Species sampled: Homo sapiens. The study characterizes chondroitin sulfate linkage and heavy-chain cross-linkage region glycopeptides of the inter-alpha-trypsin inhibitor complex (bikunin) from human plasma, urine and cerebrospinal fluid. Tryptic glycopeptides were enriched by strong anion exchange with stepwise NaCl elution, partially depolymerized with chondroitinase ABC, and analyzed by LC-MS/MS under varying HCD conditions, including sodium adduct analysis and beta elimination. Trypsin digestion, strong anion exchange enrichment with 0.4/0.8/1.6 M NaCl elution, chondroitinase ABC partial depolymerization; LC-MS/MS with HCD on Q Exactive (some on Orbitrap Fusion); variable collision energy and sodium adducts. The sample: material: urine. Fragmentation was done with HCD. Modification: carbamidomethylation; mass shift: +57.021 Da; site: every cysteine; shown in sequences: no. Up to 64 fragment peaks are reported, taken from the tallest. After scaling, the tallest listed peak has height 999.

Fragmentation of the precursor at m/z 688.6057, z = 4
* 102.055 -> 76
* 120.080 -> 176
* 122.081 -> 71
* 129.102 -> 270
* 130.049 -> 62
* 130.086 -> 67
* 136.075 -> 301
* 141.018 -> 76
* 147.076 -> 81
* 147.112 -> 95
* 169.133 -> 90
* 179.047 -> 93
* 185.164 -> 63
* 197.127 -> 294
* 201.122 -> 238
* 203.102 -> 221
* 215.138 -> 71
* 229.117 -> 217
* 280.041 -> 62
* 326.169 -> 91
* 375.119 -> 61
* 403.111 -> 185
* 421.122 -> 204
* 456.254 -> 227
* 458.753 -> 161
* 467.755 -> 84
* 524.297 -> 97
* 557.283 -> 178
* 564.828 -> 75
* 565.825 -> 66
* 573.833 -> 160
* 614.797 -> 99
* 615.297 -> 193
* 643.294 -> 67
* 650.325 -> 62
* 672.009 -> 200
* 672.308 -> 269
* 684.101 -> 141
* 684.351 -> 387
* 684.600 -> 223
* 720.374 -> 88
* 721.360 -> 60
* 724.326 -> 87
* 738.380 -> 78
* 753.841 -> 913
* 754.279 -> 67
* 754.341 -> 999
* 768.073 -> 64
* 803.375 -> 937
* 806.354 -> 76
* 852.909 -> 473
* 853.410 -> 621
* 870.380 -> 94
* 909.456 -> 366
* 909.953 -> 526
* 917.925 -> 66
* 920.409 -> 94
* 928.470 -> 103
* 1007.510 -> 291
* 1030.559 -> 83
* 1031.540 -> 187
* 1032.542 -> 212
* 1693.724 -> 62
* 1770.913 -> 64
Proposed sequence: QQKPGQAPVLVVYDDSDRPSGIPER [90%]
Precursor error: -1.8 ppm; Source protein: Immunoglobulin lambda variable 3-21 (IGLV3-21, P80748); Residues: 55-79; Measured neutral mass: 2750.394 Da; Residues whose order the peaks leave open: Q1-A7, P8-V9, S16-D17, R18-R25
Ions assigned: Imm-E at 102.055, Imm-Y at 136.075, internal-PV-CO at 169.133, internal-PV at 197.127, y8++ at 456.254, b9-H2O++ at 458.753, b9++ at 467.755, b10++ at 524.297, y10++ at 557.283, b11-H2O++ at 564.828, b11++ at 573.833, y11++ at 614.797, b6-NH3 at 650.325, y18+++ at 672.009, y12++ at 672.308, precursor-H2O++++ at 684.101, precursor-NH3++++ at 684.351, precursor-NH3++++ isotope at 684.600, b7-H2O at 720.374, b7-NH3 at 721.360, b7 at 738.380, y13++ at 753.841, y13++ isotope at 754.341, y14++ at 803.375, y15++ at 852.909, y15++ isotope at 853.410, y16++ at 909.456, y16++ isotope at 909.953, y18++ at 1007.510, b10-NH3 at 1030.559